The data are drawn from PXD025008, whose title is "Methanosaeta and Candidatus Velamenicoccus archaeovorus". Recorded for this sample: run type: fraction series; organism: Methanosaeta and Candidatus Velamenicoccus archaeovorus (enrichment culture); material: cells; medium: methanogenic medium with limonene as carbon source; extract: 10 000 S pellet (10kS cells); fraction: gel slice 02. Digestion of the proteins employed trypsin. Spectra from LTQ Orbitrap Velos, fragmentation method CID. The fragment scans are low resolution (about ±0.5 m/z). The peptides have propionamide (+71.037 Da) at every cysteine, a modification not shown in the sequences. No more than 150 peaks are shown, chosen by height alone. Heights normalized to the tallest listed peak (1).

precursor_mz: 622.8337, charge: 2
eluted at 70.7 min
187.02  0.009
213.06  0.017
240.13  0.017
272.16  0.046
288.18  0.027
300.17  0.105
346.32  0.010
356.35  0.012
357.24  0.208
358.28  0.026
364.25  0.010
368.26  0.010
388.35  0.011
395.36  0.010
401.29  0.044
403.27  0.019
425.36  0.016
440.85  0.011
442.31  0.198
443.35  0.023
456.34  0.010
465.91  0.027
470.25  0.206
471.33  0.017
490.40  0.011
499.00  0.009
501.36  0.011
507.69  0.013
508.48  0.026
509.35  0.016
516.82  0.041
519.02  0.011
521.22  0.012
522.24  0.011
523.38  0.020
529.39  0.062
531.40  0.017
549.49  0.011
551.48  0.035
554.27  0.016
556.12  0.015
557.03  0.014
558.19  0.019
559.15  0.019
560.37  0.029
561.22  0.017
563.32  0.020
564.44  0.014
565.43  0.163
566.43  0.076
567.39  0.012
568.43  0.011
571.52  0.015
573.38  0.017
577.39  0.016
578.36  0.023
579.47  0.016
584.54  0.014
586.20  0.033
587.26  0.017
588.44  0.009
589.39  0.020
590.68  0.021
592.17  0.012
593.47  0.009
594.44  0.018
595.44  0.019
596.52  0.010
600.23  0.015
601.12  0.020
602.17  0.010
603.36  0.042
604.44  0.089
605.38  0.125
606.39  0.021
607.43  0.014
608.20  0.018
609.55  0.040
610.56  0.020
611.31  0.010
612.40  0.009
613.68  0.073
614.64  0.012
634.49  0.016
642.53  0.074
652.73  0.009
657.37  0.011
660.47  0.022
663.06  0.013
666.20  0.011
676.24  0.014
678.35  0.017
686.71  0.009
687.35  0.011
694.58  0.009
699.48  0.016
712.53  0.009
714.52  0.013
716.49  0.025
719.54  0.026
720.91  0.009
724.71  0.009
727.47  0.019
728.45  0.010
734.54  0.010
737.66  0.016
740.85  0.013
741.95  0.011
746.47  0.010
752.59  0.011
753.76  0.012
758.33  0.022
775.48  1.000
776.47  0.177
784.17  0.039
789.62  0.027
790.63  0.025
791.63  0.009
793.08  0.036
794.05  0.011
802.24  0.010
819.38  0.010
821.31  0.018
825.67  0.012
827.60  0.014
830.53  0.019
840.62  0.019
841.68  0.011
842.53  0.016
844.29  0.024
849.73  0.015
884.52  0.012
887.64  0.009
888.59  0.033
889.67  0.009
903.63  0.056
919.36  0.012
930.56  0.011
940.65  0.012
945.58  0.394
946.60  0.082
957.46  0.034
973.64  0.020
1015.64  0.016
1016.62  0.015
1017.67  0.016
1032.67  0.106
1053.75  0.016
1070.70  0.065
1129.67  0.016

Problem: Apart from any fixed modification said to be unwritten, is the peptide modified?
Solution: No, none.

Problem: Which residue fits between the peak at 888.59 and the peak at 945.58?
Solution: The distance between the peaks is 56.99, which fits the residue mass of glycine (G), 57.02.

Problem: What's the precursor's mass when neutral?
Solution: Neutral mass: 1243.653 Da; formula: (m/z − 1.00728) × 2.

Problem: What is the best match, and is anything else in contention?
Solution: {"LWGLPFQMRP": "99%"}

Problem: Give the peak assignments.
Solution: y6 at 775.48, y8 at 945.58, b3 at 357.24, b4 at 470.25, a4 at 442.31, y6 M+1 at 776.47, b9^2 at 565.43, b2 at 300.17, y8 M+1 at 946.60, y7 at 888.59, b3 M+1 at 358.28, y6-NH3 at 758.33, b4 M+1 at 471.33, y7 M+1 at 889.67

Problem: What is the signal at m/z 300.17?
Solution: At m/z 300.17: b2, corresponding to the first 2 residues (LW), charge 1+.